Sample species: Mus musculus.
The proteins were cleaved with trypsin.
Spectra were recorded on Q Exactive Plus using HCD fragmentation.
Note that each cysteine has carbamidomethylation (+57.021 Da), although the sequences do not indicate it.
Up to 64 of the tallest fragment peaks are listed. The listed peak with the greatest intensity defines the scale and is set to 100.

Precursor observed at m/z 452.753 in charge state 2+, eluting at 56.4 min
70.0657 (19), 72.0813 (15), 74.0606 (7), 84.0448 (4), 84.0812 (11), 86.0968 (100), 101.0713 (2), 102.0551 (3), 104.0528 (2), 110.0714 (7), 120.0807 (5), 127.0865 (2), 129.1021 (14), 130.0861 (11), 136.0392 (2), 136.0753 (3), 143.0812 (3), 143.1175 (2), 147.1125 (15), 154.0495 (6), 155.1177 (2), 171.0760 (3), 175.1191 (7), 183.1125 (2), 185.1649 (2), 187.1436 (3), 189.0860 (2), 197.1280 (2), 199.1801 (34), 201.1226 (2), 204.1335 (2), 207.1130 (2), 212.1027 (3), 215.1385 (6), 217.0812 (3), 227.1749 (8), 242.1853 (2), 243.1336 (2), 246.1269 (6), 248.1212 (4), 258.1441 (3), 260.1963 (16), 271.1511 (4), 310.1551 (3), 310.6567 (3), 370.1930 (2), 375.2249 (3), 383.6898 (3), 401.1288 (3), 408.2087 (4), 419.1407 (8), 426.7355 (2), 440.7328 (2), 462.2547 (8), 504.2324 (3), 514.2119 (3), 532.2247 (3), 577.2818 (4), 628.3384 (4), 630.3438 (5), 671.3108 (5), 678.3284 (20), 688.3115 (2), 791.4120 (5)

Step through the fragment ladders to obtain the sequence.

The precursor ion at m/z 452.753 carries charge 2+, so its neutral mass is 903.491 Da.

The y series goes from the C-terminus, and its starting value is water plus a proton (19.018):
y1 147.1125: +128.0947 = K
y2 260.1963: +113.0838 = L/I
y3 375.2249: +115.0286 = D
y4 462.2547: +87.0298 = S
y5 577.2818: +115.0271 = D
y6 678.3284: +101.0466 = T
y7 791.4120: +113.0836 = L/I
Beyond the last y ion, up to the whole peptide (MH+): 113.09 = L/I

For the matched peptide, LLTDSDLK, the calculated mass is 903.491 Da. The mass differences alone cannot distinguish L from I.

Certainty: 0.99
Fragment matches: 74.0606 -> imm T; 84.0812 -> imm K-NH3; 86.0968 -> imm L/I; 129.1021 -> y1-H2O+; 130.0861 -> y1-NH3+; 147.1125 -> y1+; 187.1436 -> internal-LT-CO; 189.0860 -> internal-TD-CO; 197.1280 -> internal-LT-H2O; 199.1801 -> a2+; 215.1385 -> internal-LT; 217.0812 -> internal-TD; 227.1749 -> b2+; 242.1853 -> y2-H2O+; 260.1963 -> y2+; 375.2249 -> y3+; 419.1407 -> internal-TDSD; 462.2547 -> y4+; 577.2818 -> y5+; 678.3284 -> y6+; 791.4120 -> y7+